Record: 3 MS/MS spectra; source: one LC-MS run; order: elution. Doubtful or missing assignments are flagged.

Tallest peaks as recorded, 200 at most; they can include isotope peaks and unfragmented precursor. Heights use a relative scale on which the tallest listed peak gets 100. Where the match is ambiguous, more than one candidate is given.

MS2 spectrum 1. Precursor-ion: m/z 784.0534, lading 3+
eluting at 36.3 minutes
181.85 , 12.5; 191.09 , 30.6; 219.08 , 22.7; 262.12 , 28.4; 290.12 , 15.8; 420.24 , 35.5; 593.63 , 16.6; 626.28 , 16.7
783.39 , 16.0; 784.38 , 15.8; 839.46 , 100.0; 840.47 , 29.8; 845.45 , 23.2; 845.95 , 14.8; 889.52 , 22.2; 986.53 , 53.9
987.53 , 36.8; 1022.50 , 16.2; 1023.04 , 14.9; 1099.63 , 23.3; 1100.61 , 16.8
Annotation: 191.09 a2, 219.08 b2, 290.12 b3, 420.24 y7++, 626.28 b11++, 839.46 y7, 840.47 y7 isotope, 845.45 y14++, 986.53 y8, 987.53 y8 isotope, 1099.63 y9
Plausible peptides:
  M[Oxidation]AAQDQPHENLIFPEEVLPR (high, 90%)

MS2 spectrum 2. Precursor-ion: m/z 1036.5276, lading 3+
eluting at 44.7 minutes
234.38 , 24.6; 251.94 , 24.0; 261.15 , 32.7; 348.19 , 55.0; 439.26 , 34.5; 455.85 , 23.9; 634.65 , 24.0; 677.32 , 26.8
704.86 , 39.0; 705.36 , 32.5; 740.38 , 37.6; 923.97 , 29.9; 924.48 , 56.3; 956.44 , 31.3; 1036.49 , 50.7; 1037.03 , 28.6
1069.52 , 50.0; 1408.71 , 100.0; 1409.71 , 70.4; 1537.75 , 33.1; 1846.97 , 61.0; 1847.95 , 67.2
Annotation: 348.19 b3, 439.26 internal PIVE, 704.86 y12++, 705.36 y12++ isotope, 740.38 y6, 923.97 y16++, 924.48 y16++ isotope, 956.44 y8, 1069.52 y9, 1408.71 y12, 1409.71 y12 isotope, 1537.75 y13, 1846.97 y16
Plausible peptides:
  YAIIC[Carbamidomethyl]QENGLVPIVEPEILTDGNH[Carbamidomethyl]DIK (very low, 30%)
  anything else (moderate, 70%)

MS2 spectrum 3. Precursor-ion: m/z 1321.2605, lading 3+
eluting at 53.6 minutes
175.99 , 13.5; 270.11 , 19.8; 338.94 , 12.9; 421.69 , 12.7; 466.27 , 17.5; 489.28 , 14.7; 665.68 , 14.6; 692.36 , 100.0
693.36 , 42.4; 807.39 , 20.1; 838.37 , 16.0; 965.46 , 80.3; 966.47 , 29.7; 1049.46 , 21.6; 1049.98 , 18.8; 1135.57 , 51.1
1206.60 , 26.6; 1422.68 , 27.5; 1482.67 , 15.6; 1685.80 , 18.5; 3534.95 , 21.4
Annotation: 270.11 internal PGD, 466.27 y4, 692.36 y6, 693.36 y6 isotope, 807.39 y7, 965.46 y9, 966.47 y9 isotope, 1049.46 y20++, 1135.57 y11, 1206.60 y12, 1422.68 y14
Plausible peptides:
  YLGPFSGESPSYLTSEFPGDYGWDTAGLSADPETFAK with an M+2 precursor (low, 60%)
  anything else (low, 40%)

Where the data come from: Sample: Nicotiana benthamiana. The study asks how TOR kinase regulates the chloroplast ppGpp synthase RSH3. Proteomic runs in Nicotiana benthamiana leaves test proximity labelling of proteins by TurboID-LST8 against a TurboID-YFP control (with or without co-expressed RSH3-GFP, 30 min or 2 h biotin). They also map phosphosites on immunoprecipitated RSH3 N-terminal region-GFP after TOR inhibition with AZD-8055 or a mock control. The sample: material: leaf; treatment: biotin labelling; extract: streptavidin enrichment of biotinylated proteins. Cleaved with trypsin. Acquired on Q Exactive with HCD.